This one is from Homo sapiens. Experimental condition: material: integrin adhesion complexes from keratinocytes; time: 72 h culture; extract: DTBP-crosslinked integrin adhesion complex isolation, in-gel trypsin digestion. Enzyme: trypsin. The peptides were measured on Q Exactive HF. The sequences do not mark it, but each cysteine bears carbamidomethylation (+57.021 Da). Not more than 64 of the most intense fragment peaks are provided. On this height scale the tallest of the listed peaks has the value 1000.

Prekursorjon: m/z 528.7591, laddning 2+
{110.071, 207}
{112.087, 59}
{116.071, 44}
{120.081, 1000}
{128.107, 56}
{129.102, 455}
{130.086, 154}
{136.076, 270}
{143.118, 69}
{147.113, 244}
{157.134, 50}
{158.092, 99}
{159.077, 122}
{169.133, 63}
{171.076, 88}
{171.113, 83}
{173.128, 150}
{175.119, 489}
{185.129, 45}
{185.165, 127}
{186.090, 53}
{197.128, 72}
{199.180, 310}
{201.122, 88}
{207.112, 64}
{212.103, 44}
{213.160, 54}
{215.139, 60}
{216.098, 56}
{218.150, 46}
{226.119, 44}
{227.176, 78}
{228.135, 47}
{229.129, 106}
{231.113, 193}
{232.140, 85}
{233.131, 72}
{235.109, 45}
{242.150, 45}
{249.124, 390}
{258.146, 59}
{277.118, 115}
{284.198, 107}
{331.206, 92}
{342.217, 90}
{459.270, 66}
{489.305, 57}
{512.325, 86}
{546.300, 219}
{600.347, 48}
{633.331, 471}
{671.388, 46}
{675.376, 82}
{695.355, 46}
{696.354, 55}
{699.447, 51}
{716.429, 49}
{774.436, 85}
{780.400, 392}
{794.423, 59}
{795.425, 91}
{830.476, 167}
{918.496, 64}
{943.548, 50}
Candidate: EFFSSQVGR
Reliability: 99%
Other candidates: none
Error: +0.0 ppm | Share of listed intensity explained: 44% | Cleavages seen: 7 of 8 | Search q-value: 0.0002 | Species: Homo sapiens | Measured neutral mass: 1055.504 Da | Order taken from the database: E1-F2
Marked peaks:
- imm F, 120.08
- y1, 175.12
- y6, 633.33
- y7, 780.40
- a2, 249.12
- y5, 546.30
- b2, 277.12
- y1-NH3, 158.09
- y3, 331.21
- y2, 232.14
- y4, 459.27
- internal-FS-CO, 207.11
- imm R-NH3, 112.09
- internal-SQ, 216.10
- internal-QV, 228.14
- internal-FS, 235.11